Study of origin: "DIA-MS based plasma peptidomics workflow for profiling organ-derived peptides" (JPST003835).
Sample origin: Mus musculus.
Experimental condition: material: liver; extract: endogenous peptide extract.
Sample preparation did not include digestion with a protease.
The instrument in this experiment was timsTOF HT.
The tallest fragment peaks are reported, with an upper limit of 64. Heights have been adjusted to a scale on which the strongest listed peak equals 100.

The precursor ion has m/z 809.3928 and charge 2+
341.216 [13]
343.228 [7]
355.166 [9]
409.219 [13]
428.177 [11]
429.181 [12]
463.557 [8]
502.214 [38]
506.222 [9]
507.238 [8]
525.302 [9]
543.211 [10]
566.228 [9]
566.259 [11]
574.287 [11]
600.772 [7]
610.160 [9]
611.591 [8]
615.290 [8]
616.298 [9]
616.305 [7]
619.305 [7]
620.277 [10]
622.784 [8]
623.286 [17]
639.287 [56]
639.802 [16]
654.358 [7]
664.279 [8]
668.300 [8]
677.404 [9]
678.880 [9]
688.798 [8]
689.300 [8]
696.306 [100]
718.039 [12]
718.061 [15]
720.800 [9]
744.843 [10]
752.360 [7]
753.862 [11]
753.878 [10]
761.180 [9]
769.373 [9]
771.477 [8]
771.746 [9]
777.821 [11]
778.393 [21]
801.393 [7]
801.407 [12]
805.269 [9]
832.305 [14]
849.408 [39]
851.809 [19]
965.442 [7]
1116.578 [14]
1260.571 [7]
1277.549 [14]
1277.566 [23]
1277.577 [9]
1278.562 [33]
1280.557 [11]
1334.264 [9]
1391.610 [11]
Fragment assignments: y4 = 502.214, y5 = 615.290, y6 = 752.360, y7 = 849.408, y11 = 1277.566, y11++ = 639.287, y12 = 1391.610, y12++ = 696.306, b3 = 341.216, b5 = 525.302, b7 = 769.373, b10 = 1116.578, int(NPSE) = 428.177, y11 isotope = 1278.562
Best hit: IINPSEDPHLPQEE
How sure: 99%
Modified residues: none
Precursor mass error: +1.7 ppm
Bond coverage: 7 of 13
Source protein: 2-oxoisovalerate dehydrogenase subunit alpha, mitochondrial (Bckdha, P50136)
Neutral mass: 1616.771 Da